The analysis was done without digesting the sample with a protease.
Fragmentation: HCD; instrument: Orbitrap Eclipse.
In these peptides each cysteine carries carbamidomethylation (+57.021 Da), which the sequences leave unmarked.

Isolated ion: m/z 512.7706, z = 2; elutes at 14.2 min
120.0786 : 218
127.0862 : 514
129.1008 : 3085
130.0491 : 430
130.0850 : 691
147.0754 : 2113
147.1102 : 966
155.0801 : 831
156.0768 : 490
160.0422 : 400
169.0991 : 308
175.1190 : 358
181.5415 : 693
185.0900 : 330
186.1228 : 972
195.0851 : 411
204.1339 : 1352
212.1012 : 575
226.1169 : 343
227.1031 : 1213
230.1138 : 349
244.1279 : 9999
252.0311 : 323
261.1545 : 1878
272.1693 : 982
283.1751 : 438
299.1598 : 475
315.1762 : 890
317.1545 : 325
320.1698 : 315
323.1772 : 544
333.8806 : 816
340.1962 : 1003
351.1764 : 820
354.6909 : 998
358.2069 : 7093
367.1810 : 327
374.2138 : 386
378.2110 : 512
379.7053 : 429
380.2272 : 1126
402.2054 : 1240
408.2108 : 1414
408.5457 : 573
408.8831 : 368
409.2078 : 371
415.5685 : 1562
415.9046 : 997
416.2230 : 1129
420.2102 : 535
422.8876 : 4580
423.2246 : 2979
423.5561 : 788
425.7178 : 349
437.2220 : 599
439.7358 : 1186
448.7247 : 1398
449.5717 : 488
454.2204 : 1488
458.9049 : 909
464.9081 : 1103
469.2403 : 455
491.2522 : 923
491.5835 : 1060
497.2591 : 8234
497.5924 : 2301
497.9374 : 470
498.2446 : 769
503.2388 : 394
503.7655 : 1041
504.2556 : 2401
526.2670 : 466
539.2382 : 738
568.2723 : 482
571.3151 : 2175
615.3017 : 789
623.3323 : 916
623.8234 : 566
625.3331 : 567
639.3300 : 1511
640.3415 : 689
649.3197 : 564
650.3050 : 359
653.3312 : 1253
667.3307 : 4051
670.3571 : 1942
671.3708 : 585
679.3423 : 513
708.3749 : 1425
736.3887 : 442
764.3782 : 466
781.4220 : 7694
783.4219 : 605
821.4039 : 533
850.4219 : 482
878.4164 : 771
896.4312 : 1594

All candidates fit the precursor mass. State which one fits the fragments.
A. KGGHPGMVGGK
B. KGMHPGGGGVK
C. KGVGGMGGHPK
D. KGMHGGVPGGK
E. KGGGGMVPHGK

It is D, KGMHGGVPGGK. In terms of matched b and y ions, the counts are 11 for A, 10 for B, 6 for C, 16 for D and 8 for E.

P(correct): 99%
Ion assignments: {"129.1008": "y(1)-H2O", "130.0850": "y(1)-NH3", "147.1102": "y(1)", "169.0991": "b(2)-NH3", "186.1228": "b(2)", "204.1339": "y(2)", "212.1012": "internal PGG", "244.1279": "y(3)-NH3", "261.1545": "y(3)", "340.1962": "y(4)-H2O", "351.1764": "internal HGGV", "354.6909": "y(8)^2", "358.2069": "y(4)", "402.2054": "b(9)-H2O^2", "420.2102": "y(9)^2", "448.7247": "y(10)^2", "454.2204": "b(4)", "503.7655": "precursor-H2O^2", "504.2556": "precursor-NH3^2", "571.3151": "y(7)", "649.3197": "b(7)-H2O", "650.3050": "b(7)-NH3", "667.3307": "b(7)", "708.3749": "y(8)", "736.3887": "a(8)", "764.3782": "b(8)", "821.4039": "b(9)", "878.4164": "b(10)", "896.4312": "y(10)"}